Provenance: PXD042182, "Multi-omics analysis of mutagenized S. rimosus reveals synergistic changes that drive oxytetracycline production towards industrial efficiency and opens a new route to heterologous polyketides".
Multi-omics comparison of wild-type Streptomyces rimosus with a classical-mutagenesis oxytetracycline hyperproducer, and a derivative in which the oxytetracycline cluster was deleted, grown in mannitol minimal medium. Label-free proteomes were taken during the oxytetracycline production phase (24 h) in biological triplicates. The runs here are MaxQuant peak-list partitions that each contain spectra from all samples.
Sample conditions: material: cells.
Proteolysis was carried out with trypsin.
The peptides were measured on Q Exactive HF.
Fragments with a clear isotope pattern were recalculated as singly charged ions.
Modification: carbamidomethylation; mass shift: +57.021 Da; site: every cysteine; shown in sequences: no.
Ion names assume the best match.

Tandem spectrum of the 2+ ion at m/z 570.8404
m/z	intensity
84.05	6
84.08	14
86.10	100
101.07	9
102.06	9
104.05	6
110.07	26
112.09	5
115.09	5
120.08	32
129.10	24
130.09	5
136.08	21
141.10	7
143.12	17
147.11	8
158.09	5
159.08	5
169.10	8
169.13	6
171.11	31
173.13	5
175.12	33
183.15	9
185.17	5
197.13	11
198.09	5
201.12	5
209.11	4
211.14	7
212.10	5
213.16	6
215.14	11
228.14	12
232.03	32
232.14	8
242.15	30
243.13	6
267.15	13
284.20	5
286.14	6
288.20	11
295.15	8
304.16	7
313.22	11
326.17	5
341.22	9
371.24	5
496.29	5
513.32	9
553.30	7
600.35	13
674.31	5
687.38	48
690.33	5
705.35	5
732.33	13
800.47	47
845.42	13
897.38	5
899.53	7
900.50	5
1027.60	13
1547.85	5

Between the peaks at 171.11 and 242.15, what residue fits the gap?
Observed 71.04, residue mass 71.04, matched to alanine (A).

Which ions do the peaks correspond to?
Q-NH3 immonium (84.05) | L/I immonium (86.10) | Q immonium (101.07) | R-NH3 immonium (112.09) | a2 (143.12) | y1-NH3 (158.09) | b2 (171.11) | int. LS-CO (173.13) | y1 (175.12) | int. PL-CO (183.15) | int. VL-CO (185.17) | int. LS (201.12) | int. PL (211.14) | int. VL (213.16) | int. GAV (228.14) | b3 (242.15) | int. AVL (284.20) | a4 (313.22) | b4 (341.22) | y4-NH3 (496.29) | y4 (513.32) | y5 (600.35) | y6 (687.38) | y7 (800.47) | y8 (899.53) | y10 (1027.60)

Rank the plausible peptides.
IGAVLSSPLQR
Reliability: 99%

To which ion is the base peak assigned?
Identity of m/z 86.10: L/I immonium - the immonium ion of leucine or isoleucine.